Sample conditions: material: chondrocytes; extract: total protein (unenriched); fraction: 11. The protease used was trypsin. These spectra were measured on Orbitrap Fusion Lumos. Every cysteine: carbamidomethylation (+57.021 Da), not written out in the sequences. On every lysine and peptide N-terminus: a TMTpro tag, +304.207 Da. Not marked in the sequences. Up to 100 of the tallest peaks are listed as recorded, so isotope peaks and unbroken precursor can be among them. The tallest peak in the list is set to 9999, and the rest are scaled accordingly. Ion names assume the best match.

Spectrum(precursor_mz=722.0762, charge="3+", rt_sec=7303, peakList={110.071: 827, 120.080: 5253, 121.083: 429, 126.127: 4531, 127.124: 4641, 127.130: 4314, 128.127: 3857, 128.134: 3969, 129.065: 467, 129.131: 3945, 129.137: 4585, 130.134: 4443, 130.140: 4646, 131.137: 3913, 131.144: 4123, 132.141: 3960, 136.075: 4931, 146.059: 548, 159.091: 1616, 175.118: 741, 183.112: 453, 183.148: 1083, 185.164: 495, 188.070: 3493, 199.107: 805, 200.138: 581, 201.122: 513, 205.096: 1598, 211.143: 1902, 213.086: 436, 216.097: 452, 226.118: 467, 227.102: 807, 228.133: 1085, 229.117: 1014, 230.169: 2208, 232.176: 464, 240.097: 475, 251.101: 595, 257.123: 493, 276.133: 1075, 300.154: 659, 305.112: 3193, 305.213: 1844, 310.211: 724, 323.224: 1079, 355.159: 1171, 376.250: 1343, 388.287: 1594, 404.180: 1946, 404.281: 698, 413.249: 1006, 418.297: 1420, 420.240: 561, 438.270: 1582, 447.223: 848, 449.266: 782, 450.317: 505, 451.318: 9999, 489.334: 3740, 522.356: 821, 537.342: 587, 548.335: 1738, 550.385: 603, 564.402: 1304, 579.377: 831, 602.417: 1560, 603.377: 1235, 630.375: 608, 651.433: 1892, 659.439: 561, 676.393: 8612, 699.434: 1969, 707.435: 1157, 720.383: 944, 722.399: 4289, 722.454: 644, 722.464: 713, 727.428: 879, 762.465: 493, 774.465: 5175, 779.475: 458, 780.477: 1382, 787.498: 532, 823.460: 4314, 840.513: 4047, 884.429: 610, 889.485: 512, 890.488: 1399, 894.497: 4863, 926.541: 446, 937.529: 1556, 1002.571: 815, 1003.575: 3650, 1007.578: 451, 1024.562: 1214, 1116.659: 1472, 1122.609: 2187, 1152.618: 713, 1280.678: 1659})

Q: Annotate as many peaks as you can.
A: imm. F (120.080) | imm. F iso1 (121.083) | reporter ion (126.127) | reporter ion (127.124) | reporter ion (127.130) | reporter ion (128.127) | reporter ion (128.134) | reporter ion (129.131) | reporter ion (129.137) | reporter ion (130.134) | reporter ion (130.140) | reporter ion (131.137) | reporter ion (131.144) | reporter ion (132.141) | imm. Y (136.075) | internal-ALD (300.154) | cleaved tag (305.213) | internal-FALD (447.223) | b(2) (449.266) | y(1) (451.318) | b(3) (548.335) | y(2) (564.402) | y(3) (651.433) | b(4) (676.393) | y(4)-H2O (762.465) | y(4) (780.477) | b(5) (823.460) | b(6) (894.497) | b(7) (1007.578) | b(8) (1122.609)

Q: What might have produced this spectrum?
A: GSVQFALDYVESLK 0.99